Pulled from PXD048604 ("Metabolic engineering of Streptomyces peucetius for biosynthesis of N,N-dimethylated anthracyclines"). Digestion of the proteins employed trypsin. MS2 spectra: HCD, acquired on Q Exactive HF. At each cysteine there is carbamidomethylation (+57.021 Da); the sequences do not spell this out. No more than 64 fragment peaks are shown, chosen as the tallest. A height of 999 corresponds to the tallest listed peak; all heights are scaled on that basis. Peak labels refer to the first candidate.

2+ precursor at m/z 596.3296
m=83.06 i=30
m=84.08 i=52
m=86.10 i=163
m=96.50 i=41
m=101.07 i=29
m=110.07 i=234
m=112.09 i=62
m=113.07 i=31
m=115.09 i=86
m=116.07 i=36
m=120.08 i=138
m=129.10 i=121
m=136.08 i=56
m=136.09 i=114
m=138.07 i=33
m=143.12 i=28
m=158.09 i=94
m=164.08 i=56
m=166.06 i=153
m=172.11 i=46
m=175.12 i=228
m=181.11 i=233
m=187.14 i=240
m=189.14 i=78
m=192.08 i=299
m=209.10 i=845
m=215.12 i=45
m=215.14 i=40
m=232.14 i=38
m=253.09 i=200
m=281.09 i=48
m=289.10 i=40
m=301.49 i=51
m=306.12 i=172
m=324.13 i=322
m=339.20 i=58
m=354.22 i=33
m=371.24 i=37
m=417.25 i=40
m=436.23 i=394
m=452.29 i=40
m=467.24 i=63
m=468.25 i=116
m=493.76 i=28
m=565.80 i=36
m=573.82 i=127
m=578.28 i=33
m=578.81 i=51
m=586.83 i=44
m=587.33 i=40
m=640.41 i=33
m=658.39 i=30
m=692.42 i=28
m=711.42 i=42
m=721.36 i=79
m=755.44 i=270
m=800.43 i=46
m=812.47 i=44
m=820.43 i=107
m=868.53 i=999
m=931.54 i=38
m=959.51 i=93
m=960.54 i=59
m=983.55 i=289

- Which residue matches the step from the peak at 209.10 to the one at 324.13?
  Between the peaks lies a gap of 115.03, matching aspartate (D), for which the residue mass is 115.03.

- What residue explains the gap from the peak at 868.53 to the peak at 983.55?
  Taking the difference yields 115.02, in agreement with aspartate (D), residue mass 115.03.

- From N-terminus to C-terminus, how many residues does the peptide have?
  Number of residues: 10.

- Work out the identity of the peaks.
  {"immonium L/I": 86.10, "immonium Q": 101.07, "immonium H": 110.07, "immonium R-NH3": 112.09, "y1-NH3": 158.09, "y1": 175.12, "a2": 181.11, "b2": 209.10, "HD internal": 253.09, "b3-H2O": 306.12, "b3": 324.13, "PIQ internal": 339.20, "y3": 417.25, "PIQL internal": 452.29, "precursor-H2O++": 587.33, "y5": 658.39, "y7": 868.53, "y8": 983.55}

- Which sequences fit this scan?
  AHDPIQLLER
Assignment confidence: 99%

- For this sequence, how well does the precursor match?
  Calculated m/z: 596.3277; error: +3.3 ppm.

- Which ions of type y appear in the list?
  y1, y3, y5, y7 and y8.

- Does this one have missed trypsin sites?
  The peptide contains none.

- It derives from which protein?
  Pyruvate dehydrogenase (Acetyl-transferring) E1 component subunit alpha (pdhA, A0ABY6IHU1), residues 299 to 308.